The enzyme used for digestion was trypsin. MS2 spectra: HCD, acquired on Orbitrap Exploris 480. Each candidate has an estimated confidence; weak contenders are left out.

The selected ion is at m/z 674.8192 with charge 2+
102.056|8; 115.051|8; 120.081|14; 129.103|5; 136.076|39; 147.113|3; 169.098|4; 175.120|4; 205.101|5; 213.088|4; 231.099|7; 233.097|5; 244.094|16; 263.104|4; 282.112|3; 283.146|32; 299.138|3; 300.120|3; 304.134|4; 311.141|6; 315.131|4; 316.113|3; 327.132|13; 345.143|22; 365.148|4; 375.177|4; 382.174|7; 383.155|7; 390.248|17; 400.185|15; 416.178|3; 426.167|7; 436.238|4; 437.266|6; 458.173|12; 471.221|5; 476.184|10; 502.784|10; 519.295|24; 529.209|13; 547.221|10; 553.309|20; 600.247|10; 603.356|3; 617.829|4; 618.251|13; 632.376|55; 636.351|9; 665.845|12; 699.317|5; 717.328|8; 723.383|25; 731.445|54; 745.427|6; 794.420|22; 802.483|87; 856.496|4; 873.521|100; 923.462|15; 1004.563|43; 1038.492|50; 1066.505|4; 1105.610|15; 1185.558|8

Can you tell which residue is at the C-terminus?
It is arginine (R).

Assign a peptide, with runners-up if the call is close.
1) YFDEASSINFR | high

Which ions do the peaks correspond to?
1038.49 is y9; 136.08 is imm Y; 283.15 is a2; 723.38 is y6; 794.42 is y7; 923.46 is y8; 120.08 is imm F; 636.35 is y5; 102.06 is imm E; 1185.56 is y10; 426.17 is b3; 311.14 is b2; 175.12 is y1; 316.11 is internal DEA

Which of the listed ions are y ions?
y1, y5, y6, y7, y8, y9 and y10.

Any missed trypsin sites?
Zero missed sites.

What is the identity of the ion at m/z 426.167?
The peak at m/z 426.167 is the ion b3, which here means the first 3 residues (YFD), charge 1+.